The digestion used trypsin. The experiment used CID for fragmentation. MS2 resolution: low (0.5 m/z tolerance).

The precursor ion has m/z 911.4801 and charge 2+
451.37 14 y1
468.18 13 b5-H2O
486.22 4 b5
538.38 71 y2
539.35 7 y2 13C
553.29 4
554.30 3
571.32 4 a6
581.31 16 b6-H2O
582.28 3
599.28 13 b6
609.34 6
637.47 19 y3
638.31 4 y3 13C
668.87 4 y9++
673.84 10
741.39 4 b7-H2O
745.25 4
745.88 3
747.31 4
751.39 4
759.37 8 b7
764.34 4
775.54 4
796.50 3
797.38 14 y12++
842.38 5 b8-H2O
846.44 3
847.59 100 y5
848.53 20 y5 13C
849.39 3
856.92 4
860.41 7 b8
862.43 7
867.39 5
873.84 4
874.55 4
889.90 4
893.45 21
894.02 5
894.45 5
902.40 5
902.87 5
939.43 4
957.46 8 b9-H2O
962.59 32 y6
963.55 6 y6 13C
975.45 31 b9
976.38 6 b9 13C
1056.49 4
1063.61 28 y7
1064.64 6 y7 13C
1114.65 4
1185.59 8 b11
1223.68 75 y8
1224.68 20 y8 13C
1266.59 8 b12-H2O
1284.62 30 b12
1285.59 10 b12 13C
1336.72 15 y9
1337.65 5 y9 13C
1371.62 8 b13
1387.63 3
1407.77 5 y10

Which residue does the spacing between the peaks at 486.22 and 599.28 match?
Spacing 113.06 -> leucine or isoleucine (L/I), residue mass 113.08.

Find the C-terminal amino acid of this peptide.
Lysine, i.e. K.

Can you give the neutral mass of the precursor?
1820.946 Da, i.e. (m/z − 1.00728) × 2.

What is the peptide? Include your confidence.
EVGEAIC[Carbamidomethyl]TDPLVSK[TMTpro]
Certainty: confident
Alternatives: none

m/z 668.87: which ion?
Assignment for m/z 668.87: y9++, i.e. the last 9 residues (ICTDPLVSK), charge 2+.